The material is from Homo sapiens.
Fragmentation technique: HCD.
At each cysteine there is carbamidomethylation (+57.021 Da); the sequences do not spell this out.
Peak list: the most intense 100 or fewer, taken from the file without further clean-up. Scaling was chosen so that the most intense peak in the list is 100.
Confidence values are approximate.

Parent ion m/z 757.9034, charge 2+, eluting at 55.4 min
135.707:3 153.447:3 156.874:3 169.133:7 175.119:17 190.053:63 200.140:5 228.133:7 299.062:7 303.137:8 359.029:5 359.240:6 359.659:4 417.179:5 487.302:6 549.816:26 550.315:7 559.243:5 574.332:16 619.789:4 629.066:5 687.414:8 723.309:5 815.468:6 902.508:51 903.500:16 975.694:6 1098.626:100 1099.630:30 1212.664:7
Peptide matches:
1) [Acetyl]-M[Oxidation]LNPVSQLSQAIR 99%
Mods: acetylation on the N-terminus and oxidation on M1
Chemical formula: C64H111N19O21S
Theoretical neutral mass: 1513.7923 Da
Error: -0.0 ppm
Explained intensity: 84%
Cleavages seen: 10 of 12
Source protein: Centrosomal protein of 170 kDa protein B (CEP170B, Q9Y4F5)
Position in protein: 1436-1448
Taxon: Homo sapiens
Order taken from the database: P4-V5, A11-I12
Identified fragments:
mz,ion
175.12,y1+
190.05,b1+
200.14,internal LN-CO
228.13,internal LN
303.14,b2+
359.24,y3+
417.18,b3+
487.30,y4+
549.82,y10++
550.32,y10++ iso1
574.33,y5+
687.41,y6+
815.47,y7+
902.51,y8+
1098.63,y10+
1099.63,y10+ iso1
1212.66,y11+